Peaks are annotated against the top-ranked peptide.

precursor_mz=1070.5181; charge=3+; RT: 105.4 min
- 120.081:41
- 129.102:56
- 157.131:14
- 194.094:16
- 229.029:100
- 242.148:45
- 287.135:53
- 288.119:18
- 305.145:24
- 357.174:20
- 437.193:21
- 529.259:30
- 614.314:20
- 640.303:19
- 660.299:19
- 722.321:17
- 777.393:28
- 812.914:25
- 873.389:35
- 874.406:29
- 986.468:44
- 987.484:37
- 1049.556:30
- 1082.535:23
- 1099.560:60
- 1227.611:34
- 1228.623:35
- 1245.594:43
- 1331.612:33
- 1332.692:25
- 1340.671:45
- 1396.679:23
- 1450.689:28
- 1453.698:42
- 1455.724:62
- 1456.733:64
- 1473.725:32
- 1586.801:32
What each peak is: immonium F = 120.081 | internal LQ = 242.148 | y3-H2O = 287.135 | y3-NH3 = 288.119 | y3 = 305.145 | internal QID = 357.174 | b8++ = 437.193 | b5 = 529.259 | b11++ = 614.314 | b6-NH3 = 640.303 | b8 = 873.389 | b9 = 986.468 | b10-NH3 = 1082.535 | b10 = 1099.560 | b11 = 1227.611 | b11 iso1 = 1228.623 | b24-NH3++ = 1331.612 | y13 = 1396.679 | b13 = 1455.724 | b13 iso1 = 1456.733
First choice: KDDVAQTDLLQIDPNFGSKEDFDSLLQSA - fairly confident
PTMs: none | Theoretical neutral mass: 3208.5412 Da | Cleavages seen: 8 of 28 | From protein: Amino acid transporter heavy chain SLC3A2 (SLC3A2, P08195) | Taxon: Homo sapiens | Precursor neutral mass: 3208.532 Da

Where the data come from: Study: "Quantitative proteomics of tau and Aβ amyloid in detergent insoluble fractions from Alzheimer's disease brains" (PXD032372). Material from Homo sapiens was analysed. Sample conditions: material: frontal cortex; clinical group: Alzheimer's disease. Proteins were cut into peptides with Lys-N. Peptides were fragmented with HCD and the spectra were recorded on Orbitrap Eclipse.